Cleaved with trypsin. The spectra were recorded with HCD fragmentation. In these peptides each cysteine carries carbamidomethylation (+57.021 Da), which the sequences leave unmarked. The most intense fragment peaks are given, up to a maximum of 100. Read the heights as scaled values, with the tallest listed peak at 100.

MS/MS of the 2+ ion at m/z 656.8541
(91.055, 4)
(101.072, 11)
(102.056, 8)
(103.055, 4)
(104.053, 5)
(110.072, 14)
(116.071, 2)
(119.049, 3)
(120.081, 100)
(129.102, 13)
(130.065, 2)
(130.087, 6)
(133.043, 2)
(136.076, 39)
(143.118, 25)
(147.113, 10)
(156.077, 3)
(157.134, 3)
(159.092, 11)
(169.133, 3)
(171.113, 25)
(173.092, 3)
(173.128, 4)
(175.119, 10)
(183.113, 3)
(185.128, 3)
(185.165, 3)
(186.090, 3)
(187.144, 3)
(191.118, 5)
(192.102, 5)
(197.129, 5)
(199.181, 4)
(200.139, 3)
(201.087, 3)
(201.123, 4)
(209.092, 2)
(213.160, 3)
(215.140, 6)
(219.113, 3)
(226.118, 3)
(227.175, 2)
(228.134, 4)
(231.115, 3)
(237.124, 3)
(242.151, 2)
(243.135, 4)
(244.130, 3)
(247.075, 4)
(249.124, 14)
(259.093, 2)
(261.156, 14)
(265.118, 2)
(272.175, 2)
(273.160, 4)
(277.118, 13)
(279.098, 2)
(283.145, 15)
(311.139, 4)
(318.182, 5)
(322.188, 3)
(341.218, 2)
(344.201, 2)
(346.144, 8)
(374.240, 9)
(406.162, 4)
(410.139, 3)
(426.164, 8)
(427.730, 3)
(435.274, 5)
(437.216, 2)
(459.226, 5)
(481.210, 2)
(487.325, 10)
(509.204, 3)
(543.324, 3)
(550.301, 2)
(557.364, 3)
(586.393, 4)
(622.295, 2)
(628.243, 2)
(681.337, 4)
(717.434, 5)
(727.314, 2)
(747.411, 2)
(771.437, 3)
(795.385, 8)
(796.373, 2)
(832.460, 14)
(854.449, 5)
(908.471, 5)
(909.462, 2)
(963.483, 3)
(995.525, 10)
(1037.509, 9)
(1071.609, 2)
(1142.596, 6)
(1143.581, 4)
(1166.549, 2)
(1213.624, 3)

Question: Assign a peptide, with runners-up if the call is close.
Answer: VAFYDMVLLNK (0.99)

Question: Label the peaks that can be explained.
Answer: y1 +K 147.11 | y2 +N 261.16 | y3 +L 374.24 | y4 +L 487.33 | y5 +V 586.39 | y6 +M 717.43 | y7 +D 832.46 | y8 +Y 995.53 | y9 +F 1142.60 | y10 +A 1213.62 | b2 +VA 171.11 | b3 +F 318.18 | b6 +YDM 727.31 | y1-H2O 129.10 | y1-NH3 130.09 | y2-NH3 244.13 | a2 143.12 | VL-CO internal 185.17 | AF-CO internal 191.12 | LL-CO internal 199.18 | LN-CO internal 200.14 | VL internal 213.16 | AF internal 219.11 | LL internal 227.18 | LN internal 228.13 | MV internal 231.12 | DM internal 247.08 | YD internal 279.10 | FY-CO internal 283.15 | FY internal 311.14 | LLN internal 341.22 | MVL internal 344.20 | DMV internal 346.14 | YDM internal 410.14 | FYD internal 426.16 | DMVL internal 459.23 | YDMV internal 509.20 | imm(M) 104.05 | imm(F) 120.08 | imm(Y) 136.08
Looks chimeric with: FEELNMDLFR [z=2] - y1 175.12 | b2 277.12 | y2 322.19 | b3 406.16 | y3 435.27 | y4 550.30 | y5 681.34 | y6 795.39 | y7 908.47 | y8 1037.51 | y9 1166.55